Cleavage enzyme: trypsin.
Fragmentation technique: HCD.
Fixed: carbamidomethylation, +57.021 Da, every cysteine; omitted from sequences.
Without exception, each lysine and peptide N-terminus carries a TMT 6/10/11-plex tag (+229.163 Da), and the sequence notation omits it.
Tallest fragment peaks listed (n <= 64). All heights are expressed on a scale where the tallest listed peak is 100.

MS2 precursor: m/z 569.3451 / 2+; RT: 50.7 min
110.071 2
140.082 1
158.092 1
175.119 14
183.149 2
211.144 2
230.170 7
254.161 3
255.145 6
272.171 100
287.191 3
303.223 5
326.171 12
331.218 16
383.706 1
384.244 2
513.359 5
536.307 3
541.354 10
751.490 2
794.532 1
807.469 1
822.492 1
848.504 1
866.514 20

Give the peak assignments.
175.119 y1
272.171 y2
807.469 y7
331.218 b1
541.354 b3
751.490 b5
866.514 b6
158.092 y1-NH3
254.161 y2-H2O
255.145 y2-NH3
848.504 b6-H2O
303.223 a1
513.359 a3
183.149 internal-PL-CO
211.144 internal-PL
326.171 internal-PID
536.307 internal-PLPID
230.170 intact tag

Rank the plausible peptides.
TPLPIDPR
Probability correct: 0.98
Not ruled out: nothing close

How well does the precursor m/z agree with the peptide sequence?
0.0 ppm, based on a calculated m/z of 569.3451.

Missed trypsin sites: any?
None.

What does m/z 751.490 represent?
m/z 751.490, ion b5, the first 5 residues (TPLPI), charge 1+.

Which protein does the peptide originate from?
Peroxidasin homolog (Pxdn, Q3UQ28, Mus musculus), residues 378 to 385.